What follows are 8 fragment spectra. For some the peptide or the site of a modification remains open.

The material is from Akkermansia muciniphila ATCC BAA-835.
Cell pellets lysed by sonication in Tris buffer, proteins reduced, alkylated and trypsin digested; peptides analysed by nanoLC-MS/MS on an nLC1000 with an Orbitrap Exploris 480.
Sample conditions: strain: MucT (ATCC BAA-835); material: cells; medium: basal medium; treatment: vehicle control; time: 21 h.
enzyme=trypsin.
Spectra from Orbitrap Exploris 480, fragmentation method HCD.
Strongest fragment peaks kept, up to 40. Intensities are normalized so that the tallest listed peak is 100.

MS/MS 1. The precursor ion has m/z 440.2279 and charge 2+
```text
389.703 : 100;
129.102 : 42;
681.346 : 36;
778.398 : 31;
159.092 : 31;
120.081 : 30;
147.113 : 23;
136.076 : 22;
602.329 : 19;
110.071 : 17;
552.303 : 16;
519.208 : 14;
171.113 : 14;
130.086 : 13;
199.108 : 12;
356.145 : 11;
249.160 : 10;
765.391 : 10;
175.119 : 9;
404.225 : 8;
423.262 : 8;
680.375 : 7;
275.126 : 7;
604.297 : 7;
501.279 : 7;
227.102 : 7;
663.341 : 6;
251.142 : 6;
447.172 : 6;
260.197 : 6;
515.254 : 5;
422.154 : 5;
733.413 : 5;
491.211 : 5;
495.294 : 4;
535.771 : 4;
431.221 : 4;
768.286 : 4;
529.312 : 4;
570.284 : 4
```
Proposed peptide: TPEEYLK - almost certain
From protein: Thioredoxin domain (Amuc_1841, B2UN47)
Interpreted peaks:
```text
389.703 : 100 <y6++>;
129.102 : 42 <y1-H2O+>;
681.346 : 36 <y5+>;
778.398 : 31 <y6+>;
159.092 : 31 <?>;
120.081 : 30 <?>;
147.113 : 23 <y1+>;
136.076 : 22 <Y immonium>;
602.329 : 19 <?>;
110.071 : 17 <?>;
552.303 : 16 <y4+>;
519.208 : 14 <internal PEEY>;
171.113 : 14 <a2+>;
130.086 : 13 <y1-NH3+>;
199.108 : 12 <b2+>;
356.145 : 11 <internal PEE>;
249.160 : 10 <?>;
765.391 : 10 <?>;
175.119 : 9 <?>;
404.225 : 8 <?>;
423.262 : 8 <y3+>;
680.375 : 7 <?>;
275.126 : 7 <?>;
604.297 : 7 <?>;
501.279 : 7 <?>;
227.102 : 7 <internal PE>;
663.341 : 6 <y5-H2O+>;
251.142 : 6 <?>;
447.172 : 6 <?>;
260.197 : 6 <y2+>;
515.254 : 5 <?>;
422.154 : 5 <internal EEY>;
733.413 : 5 <?>;
491.211 : 5 <?>;
495.294 : 4 <?>;
535.771 : 4 <?>;
431.221 : 4 <p-H2O++>;
768.286 : 4 <?>;
529.312 : 4 <?>;
570.284 : 4 <?>
```

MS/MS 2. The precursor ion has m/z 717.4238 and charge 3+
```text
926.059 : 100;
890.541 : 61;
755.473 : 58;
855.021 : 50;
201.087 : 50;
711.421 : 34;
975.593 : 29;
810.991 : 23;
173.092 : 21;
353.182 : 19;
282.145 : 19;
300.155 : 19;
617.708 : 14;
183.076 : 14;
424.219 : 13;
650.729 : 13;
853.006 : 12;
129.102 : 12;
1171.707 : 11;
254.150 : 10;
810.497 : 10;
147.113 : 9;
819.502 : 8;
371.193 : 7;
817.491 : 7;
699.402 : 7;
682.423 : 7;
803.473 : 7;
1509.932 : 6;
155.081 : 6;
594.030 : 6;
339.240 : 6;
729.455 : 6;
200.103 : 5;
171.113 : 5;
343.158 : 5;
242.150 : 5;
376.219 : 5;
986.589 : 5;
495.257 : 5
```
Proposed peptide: EAVAAAQPLKGKEKLEQLVK - almost certain
From protein: Thioredoxin domain (Amuc_1841, B2UN47)
Interpreted peaks:
```text
926.059 : 100 <y17++>;
890.541 : 61 <y16++>;
755.473 : 58 <y13++>;
855.021 : 50 <y15++>;
201.087 : 50 <b2+>;
711.421 : 34 <?>;
975.593 : 29 <y18++>;
810.991 : 23 <y14-NH3++>;
173.092 : 21 <a2+>;
353.182 : 19 <b4-H2O+>;
282.145 : 19 <b3-H2O+>;
300.155 : 19 <b3+>;
617.708 : 14 <y17+++>;
183.076 : 14 <b2-H2O+>;
424.219 : 13 <b5-H2O+>;
650.729 : 13 <y18+++>;
853.006 : 12 <?>;
129.102 : 12 <y1-H2O+>;
1171.707 : 11 <y10+>;
254.150 : 10 <?>;
810.497 : 10 <y14-H2O++>;
147.113 : 9 <y1+>;
819.502 : 8 <y14++>;
371.193 : 7 <b4+>;
817.491 : 7 <?>;
699.402 : 7 <?>;
682.423 : 7 <?>;
803.473 : 7 <?>;
1509.932 : 6 <y13+>;
155.081 : 6 <?>;
594.030 : 6 <?>;
339.240 : 6 <internal PLK>;
729.455 : 6 <y6+>;
200.103 : 5 <internal AQ>;
171.113 : 5 <internal AV>;
343.158 : 5 <?>;
242.150 : 5 <internal QL>;
376.219 : 5 <?>;
986.589 : 5 <y8+>;
495.257 : 5 <b6-H2O+>
```

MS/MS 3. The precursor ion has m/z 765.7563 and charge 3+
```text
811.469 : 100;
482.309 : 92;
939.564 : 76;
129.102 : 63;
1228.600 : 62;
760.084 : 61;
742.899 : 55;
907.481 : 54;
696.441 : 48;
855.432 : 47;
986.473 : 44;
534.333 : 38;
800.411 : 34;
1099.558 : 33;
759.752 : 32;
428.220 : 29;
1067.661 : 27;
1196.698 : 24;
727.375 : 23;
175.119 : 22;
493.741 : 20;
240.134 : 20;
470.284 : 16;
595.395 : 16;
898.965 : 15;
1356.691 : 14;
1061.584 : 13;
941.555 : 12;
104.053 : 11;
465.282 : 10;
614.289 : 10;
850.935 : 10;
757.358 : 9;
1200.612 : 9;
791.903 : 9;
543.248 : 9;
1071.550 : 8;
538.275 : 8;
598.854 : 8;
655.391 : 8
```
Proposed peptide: AGREEALQMLEKKDTLPPIR - almost certain
From protein: Thioredoxin domain (Amuc_1841, B2UN47)
Interpreted peaks:
```text
811.469 : 100 <y7+>;
482.309 : 92 <y4+>;
939.564 : 76 <y8+>;
129.102 : 63 <?>;
1228.600 : 62 <b11+>;
760.084 : 61 <p-NH3+++>;
742.899 : 55 <b13++>;
907.481 : 54 <b16++>;
696.441 : 48 <y6+>;
855.432 : 47 <b8+>;
986.473 : 44 <b9+>;
534.333 : 38 <y9++>;
800.411 : 34 <b14++>;
1099.558 : 33 <b10+>;
759.752 : 32 <p-H2O+++>;
428.220 : 29 <b8++>;
1067.661 : 27 <y9+>;
1196.698 : 24 <y10+>;
727.375 : 23 <b7+>;
175.119 : 22 <y1+>;
493.741 : 20 <b9++>;
240.134 : 20 <?>;
470.284 : 16 <y8++>;
595.395 : 16 <y5+>;
898.965 : 15 <b16-NH3++>;
1356.691 : 14 <b12+>;
1061.584 : 13 <?>;
941.555 : 12 <?>;
104.053 : 11 <M immonium>;
465.282 : 10 <y4-NH3+>;
614.289 : 10 <b6+>;
850.935 : 10 <b15++>;
757.358 : 9 <?>;
1200.612 : 9 <a11+>;
791.903 : 9 <b14-NH3++>;
543.248 : 9 <b5+>;
1071.550 : 8 <?>;
538.275 : 8 <?>;
598.854 : 8 <y10++>;
655.391 : 8 <y11++>
```

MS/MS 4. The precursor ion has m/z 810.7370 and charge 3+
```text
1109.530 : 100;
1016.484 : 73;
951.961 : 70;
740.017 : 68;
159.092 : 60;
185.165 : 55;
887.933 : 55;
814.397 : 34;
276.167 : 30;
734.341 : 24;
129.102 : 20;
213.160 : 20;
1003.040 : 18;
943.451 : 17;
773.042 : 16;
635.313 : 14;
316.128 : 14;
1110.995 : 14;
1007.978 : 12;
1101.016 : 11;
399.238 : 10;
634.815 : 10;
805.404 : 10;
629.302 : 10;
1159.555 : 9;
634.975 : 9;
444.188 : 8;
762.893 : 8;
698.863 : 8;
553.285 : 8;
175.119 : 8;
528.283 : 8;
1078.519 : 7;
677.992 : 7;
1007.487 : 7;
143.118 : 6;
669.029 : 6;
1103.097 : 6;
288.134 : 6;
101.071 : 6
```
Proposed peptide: LVWEQFCQKYSGRLSAEETR - almost certain
From protein: Thioredoxin domain (Amuc_1841, B2UN47)
Interpreted peaks:
```text
1109.530 : 100 <y18++>;
1016.484 : 73 <y17++>;
951.961 : 70 <y16++>;
740.017 : 68 <y18+++>;
159.092 : 60 <W immonium>;
185.165 : 55 <a2+>;
887.933 : 55 <y15++>;
814.397 : 34 <y14++>;
276.167 : 30 <y2+>;
734.341 : 24 <?>;
129.102 : 20 <?>;
213.160 : 20 <b2+>;
1003.040 : 18 <?>;
943.451 : 17 <y16-NH3++>;
773.042 : 16 <y19+++>;
635.313 : 14 <y11++ iso1>;
316.128 : 14 <internal WE>;
1110.995 : 14 <?>;
1007.978 : 12 <y17-NH3++>;
1101.016 : 11 <y18-NH3++>;
399.238 : 10 <b3+>;
634.815 : 10 <y11++>;
805.404 : 10 <y7+>;
629.302 : 10 <?>;
1159.555 : 9 <?>;
634.975 : 9 <?>;
444.188 : 8 <internal WEQ>;
762.893 : 8 <y13++>;
698.863 : 8 <y12++>;
553.285 : 8 <y10++>;
175.119 : 8 <y1+>;
528.283 : 8 <b4+>;
1078.519 : 7 <?>;
677.992 : 7 <y17+++>;
1007.487 : 7 <?>;
143.118 : 6 <?>;
669.029 : 6 <?>;
1103.097 : 6 <?>;
288.134 : 6 <internal WE-CO>;
101.071 : 6 <Q immonium>
```

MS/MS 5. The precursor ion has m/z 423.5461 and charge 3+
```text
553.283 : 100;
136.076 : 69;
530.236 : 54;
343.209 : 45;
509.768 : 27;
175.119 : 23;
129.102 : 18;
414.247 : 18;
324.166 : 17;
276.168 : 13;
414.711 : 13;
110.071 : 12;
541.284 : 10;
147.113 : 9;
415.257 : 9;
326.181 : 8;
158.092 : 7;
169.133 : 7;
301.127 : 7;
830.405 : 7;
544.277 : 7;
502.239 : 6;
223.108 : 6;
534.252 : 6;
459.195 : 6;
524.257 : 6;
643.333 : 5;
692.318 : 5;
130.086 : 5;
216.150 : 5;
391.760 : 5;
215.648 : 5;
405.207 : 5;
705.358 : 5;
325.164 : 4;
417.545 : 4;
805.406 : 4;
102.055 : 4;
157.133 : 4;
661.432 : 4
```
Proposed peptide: YSGRLSAEETR - about even; alternatively YSGRISAEETR - about even
The I/L forms fit the peaks equally well.
Interpreted peaks (top candidate):
```text
553.283 : 100 <y10++>;
136.076 : 69 <Y immonium>;
530.236 : 54 <?>;
343.209 : 45 <?>;
509.768 : 27 <y9++>;
175.119 : 23 <y1+>;
129.102 : 18 <?>;
414.247 : 18 <internal SGRL>;
324.166 : 17 <?>;
276.168 : 13 <y2+>;
414.711 : 13 <?>;
110.071 : 12 <?>;
541.284 : 10 <?>;
147.113 : 9 <?>;
415.257 : 9 <?>;
326.181 : 8 <?>;
158.092 : 7 <y1-NH3+>;
169.133 : 7 <?>;
301.127 : 7 <?>;
830.405 : 7 <?>;
544.277 : 7 <y10-H2O++>;
502.239 : 6 <?>;
223.108 : 6 <a2+>;
534.252 : 6 <y4+>;
459.195 : 6 <?>;
524.257 : 6 <?>;
643.333 : 5 <?>;
692.318 : 5 <y6+>;
130.086 : 5 <?>;
216.150 : 5 <?>;
391.760 : 5 <?>;
215.648 : 5 <?>;
405.207 : 5 <y3+>;
705.358 : 5 <?>;
325.164 : 4 <?>;
417.545 : 4 <p-H2O+++>;
805.406 : 4 <y7+>;
102.055 : 4 <E immonium>;
157.133 : 4 <?>;
661.432 : 4 <?>
```

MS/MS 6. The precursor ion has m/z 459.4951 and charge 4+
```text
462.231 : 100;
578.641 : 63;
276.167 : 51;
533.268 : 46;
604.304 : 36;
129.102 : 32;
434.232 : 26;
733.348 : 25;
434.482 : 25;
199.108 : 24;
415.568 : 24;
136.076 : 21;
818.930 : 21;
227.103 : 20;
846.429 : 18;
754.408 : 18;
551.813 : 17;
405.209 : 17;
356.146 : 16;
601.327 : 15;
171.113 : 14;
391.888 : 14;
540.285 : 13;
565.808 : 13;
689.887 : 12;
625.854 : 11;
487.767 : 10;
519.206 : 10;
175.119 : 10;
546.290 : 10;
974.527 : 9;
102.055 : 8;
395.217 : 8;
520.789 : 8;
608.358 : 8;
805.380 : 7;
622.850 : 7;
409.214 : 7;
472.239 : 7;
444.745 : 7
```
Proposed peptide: TPEEYLKKLEAAGETR - almost certain
From protein: Thioredoxin domain (Amuc_1841, B2UN47)
Interpreted peaks:
```text
462.231 : 100 <y4+>;
578.641 : 63 <y15+++>;
276.167 : 51 <y2+>;
533.268 : 46 <y5+>;
604.304 : 36 <y6+>;
129.102 : 32 <?>;
434.232 : 26 <y15++++>;
733.348 : 25 <?>;
434.482 : 25 <y15++++ iso1>;
199.108 : 24 <b2+>;
415.568 : 24 <?>;
136.076 : 21 <Y immonium>;
818.930 : 21 <y14++>;
227.103 : 20 <internal PE>;
846.429 : 18 <y8+>;
754.408 : 18 <y13++>;
551.813 : 17 <b9++>;
405.209 : 17 <y3+>;
356.146 : 16 <internal PEE>;
601.327 : 15 <?>;
171.113 : 14 <a2+>;
391.888 : 14 <?>;
540.285 : 13 <?>;
565.808 : 13 <?>;
689.887 : 12 <y12++>;
625.854 : 11 <?>;
487.767 : 10 <y9++>;
519.206 : 10 <internal PEEY>;
175.119 : 10 <y1+>;
546.290 : 10 <y14+++>;
974.527 : 9 <y9+>;
102.055 : 8 <E immonium>;
395.217 : 8 <?>;
520.789 : 8 <?>;
608.358 : 8 <y11++>;
805.380 : 7 <?>;
622.850 : 7 <?>;
409.214 : 7 <?>;
472.239 : 7 <?>;
444.745 : 7 <?>
```

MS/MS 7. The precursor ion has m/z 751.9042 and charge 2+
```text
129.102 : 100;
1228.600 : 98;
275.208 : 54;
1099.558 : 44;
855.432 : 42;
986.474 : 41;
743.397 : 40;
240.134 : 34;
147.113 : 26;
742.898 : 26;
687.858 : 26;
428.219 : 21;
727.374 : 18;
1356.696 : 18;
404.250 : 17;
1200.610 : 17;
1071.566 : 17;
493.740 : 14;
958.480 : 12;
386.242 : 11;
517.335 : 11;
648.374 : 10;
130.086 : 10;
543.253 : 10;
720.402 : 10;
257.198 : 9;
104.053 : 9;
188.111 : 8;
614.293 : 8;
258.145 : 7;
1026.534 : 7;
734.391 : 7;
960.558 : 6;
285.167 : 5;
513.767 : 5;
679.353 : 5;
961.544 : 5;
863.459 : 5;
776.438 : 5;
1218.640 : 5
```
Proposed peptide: AGREEALQMLEKK - almost certain
From protein: Thioredoxin domain (Amuc_1841, B2UN47)
Interpreted peaks:
```text
129.102 : 100 <y1-H2O+>;
1228.600 : 98 <b11+>;
275.208 : 54 <y2+>;
1099.558 : 44 <b10+>;
855.432 : 42 <b8+>;
986.474 : 41 <b9+>;
743.397 : 40 <p-NH3++>;
240.134 : 34 <internal EK-H2O>;
147.113 : 26 <y1+>;
742.898 : 26 <p-H2O++>;
687.858 : 26 <?>;
428.219 : 21 <b8++>;
727.374 : 18 <b7+>;
1356.696 : 18 <b12+>;
404.250 : 17 <y3+>;
1200.610 : 17 <a11+>;
1071.566 : 17 <a10+>;
493.740 : 14 <b9++>;
958.480 : 12 <a9+>;
386.242 : 11 <y3-H2O+>;
517.335 : 11 <y4+>;
648.374 : 10 <y5+>;
130.086 : 10 <y1-NH3+>;
543.253 : 10 <b5+>;
720.402 : 10 <?>;
257.198 : 9 <y2-H2O+>;
104.053 : 9 <M immonium>;
188.111 : 8 <?>;
614.293 : 8 <b6+>;
258.145 : 7 <internal EK>;
1026.534 : 7 <?>;
734.391 : 7 <?>;
960.558 : 6 <y8+>;
285.167 : 5 <b3+>;
513.767 : 5 <?>;
679.353 : 5 <?>;
961.544 : 5 <?>;
863.459 : 5 <?>;
776.438 : 5 <y6+>;
1218.640 : 5 <y10+>
```

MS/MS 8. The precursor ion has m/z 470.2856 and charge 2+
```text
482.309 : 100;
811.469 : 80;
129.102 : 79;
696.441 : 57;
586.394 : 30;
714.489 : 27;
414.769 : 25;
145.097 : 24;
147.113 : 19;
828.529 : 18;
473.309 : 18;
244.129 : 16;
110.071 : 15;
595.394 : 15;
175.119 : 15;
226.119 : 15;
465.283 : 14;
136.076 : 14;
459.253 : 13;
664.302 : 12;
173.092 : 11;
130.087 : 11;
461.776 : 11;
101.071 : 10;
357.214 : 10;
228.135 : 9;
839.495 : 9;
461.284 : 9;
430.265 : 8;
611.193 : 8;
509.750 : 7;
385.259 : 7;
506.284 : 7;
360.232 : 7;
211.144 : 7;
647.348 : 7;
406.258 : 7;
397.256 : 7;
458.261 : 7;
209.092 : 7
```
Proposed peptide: KDTLPPIR - almost certain
From protein: Thioredoxin domain (Amuc_1841, B2UN47)
Interpreted peaks:
```text
482.309 : 100 <y4+>;
811.469 : 80 <y7+>;
129.102 : 79 <?>;
696.441 : 57 <y6+>;
586.394 : 30 <?>;
714.489 : 27 <?>;
414.769 : 25 <?>;
145.097 : 24 <?>;
147.113 : 19 <?>;
828.529 : 18 <?>;
473.309 : 18 <?>;
244.129 : 16 <b2+>;
110.071 : 15 <?>;
595.394 : 15 <y5+>;
175.119 : 15 <y1+>;
226.119 : 15 <b2-H2O+>;
465.283 : 14 <y4-NH3+>;
136.076 : 14 <?>;
459.253 : 13 <?>;
664.302 : 12 <?>;
173.092 : 11 <?>;
130.087 : 11 <?>;
461.776 : 11 <p-NH3++>;
101.071 : 10 <?>;
357.214 : 10 <?>;
228.135 : 9 <?>;
839.495 : 9 <?>;
461.284 : 9 <p-H2O++>;
430.265 : 8 <a4+>;
611.193 : 8 <?>;
509.750 : 7 <?>;
385.259 : 7 <y3+>;
506.284 : 7 <?>;
360.232 : 7 <?>;
211.144 : 7 <internal LP>;
647.348 : 7 <?>;
406.258 : 7 <?>;
397.256 : 7 <?>;
458.261 : 7 <b4+>;
209.092 : 7 <?>
```